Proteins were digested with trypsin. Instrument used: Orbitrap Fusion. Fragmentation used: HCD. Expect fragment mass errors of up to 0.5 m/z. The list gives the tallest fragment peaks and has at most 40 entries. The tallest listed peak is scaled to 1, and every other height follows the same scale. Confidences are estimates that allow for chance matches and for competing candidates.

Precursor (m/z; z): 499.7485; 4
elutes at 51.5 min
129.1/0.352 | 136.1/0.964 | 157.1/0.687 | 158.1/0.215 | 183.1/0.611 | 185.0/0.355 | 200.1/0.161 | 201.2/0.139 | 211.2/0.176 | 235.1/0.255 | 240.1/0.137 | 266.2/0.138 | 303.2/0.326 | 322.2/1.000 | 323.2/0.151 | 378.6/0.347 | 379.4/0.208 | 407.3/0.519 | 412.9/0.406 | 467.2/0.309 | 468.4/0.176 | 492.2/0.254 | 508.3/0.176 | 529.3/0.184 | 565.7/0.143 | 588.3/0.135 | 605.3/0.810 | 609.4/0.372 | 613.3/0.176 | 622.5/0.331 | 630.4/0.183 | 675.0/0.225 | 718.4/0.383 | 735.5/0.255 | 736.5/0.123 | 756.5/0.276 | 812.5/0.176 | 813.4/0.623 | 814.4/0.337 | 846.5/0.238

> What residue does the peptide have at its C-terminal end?
R (arginine).

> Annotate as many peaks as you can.
imm Y (136.1) | y1-H2O+ (157.1) | a2+ (200.1) | b2-NH3+ (211.2) | y5++ (303.2) | y2+ (322.2) | b4-H2O+ (467.2) | y8++ (492.2) | y4+ (508.3) | y9++ (565.7) | y5-NH3+ (588.3) | y5+ (605.3) | y10++ (609.4) | y11++ (675.0) | y6+ (718.4) | y12++ (756.5) | y7+ (846.5)

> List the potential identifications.
1. QVEQYMSFHKLPADFR | 0.99

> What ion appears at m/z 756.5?
You are looking at y12++ at m/z 756.5, which corresponds to the last 12 residues (YMSFHKLPADFR), charge 2+.

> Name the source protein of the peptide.
Potassium/sodium hyperpolarization-activated cyclic nucleotide-gated channel 2 (Hcn2, O88703), residues 455 to 470.

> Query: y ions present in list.
y2, y4, y5, y6, y7, y8, y9, y10, y11 and y12.

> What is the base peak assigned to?
That's y2+ at m/z 322.2, in other words the last 2 residues (FR), charge 1+.